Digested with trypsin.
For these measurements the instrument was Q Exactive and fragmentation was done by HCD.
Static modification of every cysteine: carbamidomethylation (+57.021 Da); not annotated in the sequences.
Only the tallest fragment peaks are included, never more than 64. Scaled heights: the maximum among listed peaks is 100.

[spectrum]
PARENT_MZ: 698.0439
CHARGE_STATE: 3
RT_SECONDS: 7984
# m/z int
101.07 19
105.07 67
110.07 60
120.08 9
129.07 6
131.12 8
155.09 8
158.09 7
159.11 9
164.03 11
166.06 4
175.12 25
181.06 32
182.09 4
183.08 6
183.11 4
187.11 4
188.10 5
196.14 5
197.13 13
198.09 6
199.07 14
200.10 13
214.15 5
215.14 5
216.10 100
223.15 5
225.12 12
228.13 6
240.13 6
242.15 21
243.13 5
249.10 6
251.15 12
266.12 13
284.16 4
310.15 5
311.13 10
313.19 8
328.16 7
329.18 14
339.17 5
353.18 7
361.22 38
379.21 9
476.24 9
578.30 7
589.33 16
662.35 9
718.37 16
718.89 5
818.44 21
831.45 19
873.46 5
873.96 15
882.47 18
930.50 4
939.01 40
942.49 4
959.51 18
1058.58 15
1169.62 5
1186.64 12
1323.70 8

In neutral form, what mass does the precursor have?
It comes to 2091.110 Da, via (m/z − 1.00728) × 3.

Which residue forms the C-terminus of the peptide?
Residue: arginine (R).

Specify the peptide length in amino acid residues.
Residue count: 18.

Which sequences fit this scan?
SQLQAQLHQVQLELDSVR, 0.99

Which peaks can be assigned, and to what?
- 216.10: b2+
- 110.07: immonium H
- 939.01: y16++
- 361.22: y3+
- 175.12: y1+
- 242.15: internal-QL
- 818.44: y14++
- 831.45: y7+
- 101.07: immonium Q
- 882.47: y15++
- 959.51: y8+
- 718.37: y6+
- 589.33: y5+
- 1058.58: y9+
- 873.96: y15-NH3++
- 329.18: b3+
- 199.07: b2-NH3+
- 266.12: internal-HQ
- 200.10: internal-QA
- 1186.64: y10+
- 251.15: internal-LH
- 225.12: internal-LE-H2O
- 159.11: internal-SV-CO
- 476.24: y4+
- 379.21: internal-QLH
- 662.35: y11++
- 1323.70: y11+
- 313.19: internal-LQA
- 158.09: y1-NH3+
- 328.16: internal-QAQ
- 228.13: internal-QV
- 198.09: b2-H2O+
- 873.46: y15-H2O++
- 214.15: internal-QL-CO
- 1169.62: y10-NH3+
- 188.10: a2+
- 243.13: internal-LE
- 718.89: y12++
- 223.15: internal-LH-CO
- 215.14: internal-LE-CO
- 930.50: y16-NH3++
- 942.49: y8-NH3+
- 187.11: internal-SV

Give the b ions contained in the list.
b2 and b3.

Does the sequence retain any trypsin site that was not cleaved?
It has none.

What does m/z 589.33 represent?
The annotation at m/z 589.33 is y5+, which stands for the last 5 residues (LDSVR), charge 1+.